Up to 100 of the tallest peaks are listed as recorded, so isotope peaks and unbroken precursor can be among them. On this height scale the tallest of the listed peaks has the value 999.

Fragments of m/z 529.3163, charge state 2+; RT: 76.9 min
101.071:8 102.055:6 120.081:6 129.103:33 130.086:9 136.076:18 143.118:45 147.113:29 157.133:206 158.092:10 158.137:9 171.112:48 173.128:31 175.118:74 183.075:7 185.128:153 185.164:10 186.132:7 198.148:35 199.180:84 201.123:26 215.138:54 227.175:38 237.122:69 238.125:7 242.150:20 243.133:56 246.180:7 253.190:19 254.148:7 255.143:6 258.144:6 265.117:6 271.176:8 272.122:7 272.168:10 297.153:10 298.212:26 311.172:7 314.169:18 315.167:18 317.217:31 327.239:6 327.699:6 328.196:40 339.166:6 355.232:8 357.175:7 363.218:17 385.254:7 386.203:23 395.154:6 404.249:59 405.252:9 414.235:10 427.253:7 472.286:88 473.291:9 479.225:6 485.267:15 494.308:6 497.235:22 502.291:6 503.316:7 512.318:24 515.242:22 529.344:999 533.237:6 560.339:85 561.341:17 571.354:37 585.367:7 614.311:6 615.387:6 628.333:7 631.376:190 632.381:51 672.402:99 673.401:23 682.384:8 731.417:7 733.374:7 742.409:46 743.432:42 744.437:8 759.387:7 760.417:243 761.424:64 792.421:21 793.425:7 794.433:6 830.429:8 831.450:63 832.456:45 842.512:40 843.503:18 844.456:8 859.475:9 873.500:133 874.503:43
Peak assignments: 147.113 -> y1+, 246.180 -> y2+, 317.217 -> y3+, 404.249 -> y4+, 503.316 -> y5+, 560.339 -> y6+, 631.376 -> y7+, 760.417 -> y8+, 873.500 -> y9+, 185.128 -> b2+, 298.212 -> b3+, 427.253 -> b4+, 129.103 -> y1-H2O+, 130.086 -> y1-NH3+, 742.409 -> y8-H2O+, 157.133 -> a2+, 143.118 -> int AV-CO, 171.112 -> int AV, 199.180 -> int LI-CO, 215.138 -> int IE-CO, 227.175 -> int LI, 243.133 -> int IE, 258.144 -> int VSA, 314.169 -> int IEA, 315.167 -> int AGVS, 357.175 -> int EAGV, 102.055 -> immonium E, 158.137 -> a2+ isotope, 186.132 -> b2+ isotope, 405.252 -> y4+ isotope, 561.341 -> y6+ isotope, 632.381 -> y7+ isotope, 761.424 -> y8+ isotope, 874.503 -> y9+ isotope
Proposed peptide: ALIEAGVSAVK [firm]
Calculated monoisotopic mass: 1056.6179 Da | Share of listed intensity explained: 45% | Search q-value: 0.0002 | Source protein: Inosine-5'-monophosphate dehydrogenase (guaB, Q9KTW3) | Residues: 288-298

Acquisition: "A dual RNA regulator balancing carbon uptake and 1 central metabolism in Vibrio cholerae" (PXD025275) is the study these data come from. The sample was prepared from Vibrio cholerae O1 biovar El Tor str. N16961. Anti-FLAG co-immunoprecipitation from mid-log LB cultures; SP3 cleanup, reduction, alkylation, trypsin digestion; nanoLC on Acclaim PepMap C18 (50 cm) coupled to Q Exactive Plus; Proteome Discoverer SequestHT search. Sample details: material: cell lysate immunoprecipitate; genotype: wild type with SPA-tagged vcdP over-expression plasmid; treatment: anti-FLAG pull-down; medium: LB; time: mid-log phase. The sample was digested using trypsin. Fragmentation was carried out by HCD, with Q Exactive Plus as the instrument.